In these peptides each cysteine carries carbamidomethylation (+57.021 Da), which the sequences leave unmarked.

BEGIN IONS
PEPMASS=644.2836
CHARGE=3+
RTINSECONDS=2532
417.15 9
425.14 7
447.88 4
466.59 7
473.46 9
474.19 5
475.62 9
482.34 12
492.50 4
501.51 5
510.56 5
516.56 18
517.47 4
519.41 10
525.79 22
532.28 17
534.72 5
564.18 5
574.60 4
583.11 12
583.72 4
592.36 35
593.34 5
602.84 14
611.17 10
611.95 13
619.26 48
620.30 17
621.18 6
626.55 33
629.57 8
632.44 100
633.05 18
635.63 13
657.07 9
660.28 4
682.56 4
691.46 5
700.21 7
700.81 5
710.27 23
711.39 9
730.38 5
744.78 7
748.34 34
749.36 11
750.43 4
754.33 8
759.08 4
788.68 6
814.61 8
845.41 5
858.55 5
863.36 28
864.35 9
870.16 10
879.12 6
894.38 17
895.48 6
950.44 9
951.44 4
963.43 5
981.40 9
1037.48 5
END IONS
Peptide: SEAHPSTPSSSDESDLER
Estimated confidence: 99%
Other possibilities: none
Molecular formula: C76H119N23O36
Error: +5.3 ppm
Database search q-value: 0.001
Measured neutral mass: 1929.829 Da
Cleavage: one end was not made by the enzyme
Annotated peaks:
y5+: 619.26
b12++: 592.36
y6+: 748.34
y7+: 863.36
b7+: 710.27
b11-H2O++: 525.79
b9+: 894.38
y5+ isotope: 620.30
y4+: 532.28
b10-H2O++: 482.34
y6+ isotope: 749.36
y11++: 611.17
y9++: 519.41
y7+ isotope: 864.35
b7+ isotope: 711.39
y8+: 950.44
y3+: 417.15
b10+: 981.40
b13++: 657.07
b4+: 425.14
b9+ isotope: 895.48
b11++: 534.72
y7-H2O+: 845.41
y6-H2O+: 730.38
y9+: 1037.48
b10-H2O+: 963.43
b9++: 447.88
y8+ isotope: 951.44

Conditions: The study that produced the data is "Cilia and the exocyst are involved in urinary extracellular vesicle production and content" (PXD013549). In terms of species, the sample is from Canis lupus familiaris. Proteins were subjected to digestion with trypsin. Instrument | LTQ Orbitrap Elite. Fragment m/z values are accurate only to about 0.5.